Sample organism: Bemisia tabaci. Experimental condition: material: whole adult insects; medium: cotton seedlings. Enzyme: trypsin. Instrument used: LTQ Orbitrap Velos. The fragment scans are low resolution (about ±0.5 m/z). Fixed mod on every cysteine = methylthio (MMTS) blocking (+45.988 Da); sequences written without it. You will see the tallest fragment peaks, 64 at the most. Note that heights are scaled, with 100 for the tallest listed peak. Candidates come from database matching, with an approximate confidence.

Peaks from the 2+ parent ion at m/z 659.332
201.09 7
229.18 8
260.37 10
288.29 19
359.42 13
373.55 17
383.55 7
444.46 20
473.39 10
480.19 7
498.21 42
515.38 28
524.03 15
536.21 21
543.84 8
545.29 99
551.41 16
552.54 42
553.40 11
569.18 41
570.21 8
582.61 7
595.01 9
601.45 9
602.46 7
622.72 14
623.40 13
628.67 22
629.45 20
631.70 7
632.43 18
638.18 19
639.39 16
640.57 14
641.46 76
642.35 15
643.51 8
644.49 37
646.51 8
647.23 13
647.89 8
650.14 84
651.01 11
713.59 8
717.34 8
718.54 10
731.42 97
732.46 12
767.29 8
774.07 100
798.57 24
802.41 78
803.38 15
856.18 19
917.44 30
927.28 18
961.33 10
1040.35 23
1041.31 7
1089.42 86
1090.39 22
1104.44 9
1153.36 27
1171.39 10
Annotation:
a2: 201.09
b2: 229.18
y2: 260.37
y4: 444.46
b5-18: 498.21
y5: 515.38
y11^2: 545.29
b6-18: 569.18
y12^2: 595.01
y6: 644.49
precursor-18^2: 650.14
y7-18: 713.59
y7: 731.42
y7 iso1: 732.46
y8: 802.41
b9-18: 856.18
y9: 917.44
b10-18: 927.28
b11-18: 1040.35
y11: 1089.42
y11 iso1: 1090.39
Candidate sequences:
* EVN[Deamidated]GDASEAALLK - confident
Share of listed intensity explained: 52%
Cleavages seen: 9 of 12
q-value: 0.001
From protein: Sodium/potassium-transporting ATPase subunit alpha (BEMITA_LOCUS13084, A0A9P0G349)
Organism: Bemisia tabaci
Observed mass: 1316.649 Da